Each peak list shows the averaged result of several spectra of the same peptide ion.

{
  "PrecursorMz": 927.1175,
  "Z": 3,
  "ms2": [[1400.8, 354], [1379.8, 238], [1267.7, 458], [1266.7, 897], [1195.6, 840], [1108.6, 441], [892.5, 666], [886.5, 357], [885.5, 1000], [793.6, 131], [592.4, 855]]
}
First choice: QRLEAGDDPVTAFIASSEAASAGAESTK
How sure: very likely, 90%
Modified residues: none; Chemical formula: C116H187N33O46; Calculated mass: 2778.3308 Da; Matched intensity: 91%; Bonds covered: 6 of 27; Stretches of unproven order: Q1-D8, P9-F13, I14-A15, S17-E18, A19-A22, G23-K28
Annotated peaks:
b8: 885.5
y14 or b26^2: 1266.7
y6: 592.4
y13: 1195.6
y10: 892.5
y12: 1108.6
b8 13C: 886.5
b13: 1400.8
y15: 1379.8

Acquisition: Taxon: Zea mays. Method used for fragmentation: HCD. Fragment tolerance: 0.5 m/z.